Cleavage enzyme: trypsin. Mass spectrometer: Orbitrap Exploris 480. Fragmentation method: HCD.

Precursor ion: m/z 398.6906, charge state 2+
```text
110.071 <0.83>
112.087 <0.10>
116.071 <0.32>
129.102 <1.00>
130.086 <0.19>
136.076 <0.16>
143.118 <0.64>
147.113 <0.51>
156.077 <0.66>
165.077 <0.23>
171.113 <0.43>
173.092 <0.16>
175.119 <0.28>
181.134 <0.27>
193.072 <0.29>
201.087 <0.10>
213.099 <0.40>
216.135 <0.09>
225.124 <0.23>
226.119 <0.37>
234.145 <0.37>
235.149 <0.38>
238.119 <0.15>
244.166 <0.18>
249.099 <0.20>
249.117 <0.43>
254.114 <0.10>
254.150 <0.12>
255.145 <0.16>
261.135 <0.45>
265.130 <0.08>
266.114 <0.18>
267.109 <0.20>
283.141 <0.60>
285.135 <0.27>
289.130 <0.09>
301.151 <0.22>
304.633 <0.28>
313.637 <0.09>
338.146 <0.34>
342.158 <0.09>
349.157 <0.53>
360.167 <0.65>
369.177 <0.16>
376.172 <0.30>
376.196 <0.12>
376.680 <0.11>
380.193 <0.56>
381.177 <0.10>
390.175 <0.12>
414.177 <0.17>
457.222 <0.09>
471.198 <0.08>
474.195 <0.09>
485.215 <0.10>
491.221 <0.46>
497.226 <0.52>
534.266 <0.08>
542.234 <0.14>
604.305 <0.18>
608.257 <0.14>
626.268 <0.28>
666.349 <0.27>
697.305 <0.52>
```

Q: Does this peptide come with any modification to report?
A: No.

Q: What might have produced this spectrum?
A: VAEHFGH, 99%

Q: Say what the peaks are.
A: 110.071: imm. H; 143.118: a2; 156.077: y1; 171.113: b2; 213.099: y2; 249.117: y4^2+; 304.633: y5-18^2+; 313.637: y5^2+; 338.146: internal AEH; 342.158: y3-18; 349.157: y6^2+; 360.167: y3; 390.175: p-17^2+; 414.177: internal EHF; 471.198: internal EHFG; 485.215: internal AEHF; 497.226: y4; 608.257: y5-18; 626.268: y5; 697.305: y6

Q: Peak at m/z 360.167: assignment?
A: The peak at m/z 360.167 is assigned to y3, which represents the last 3 residues (FGH), charge 1+.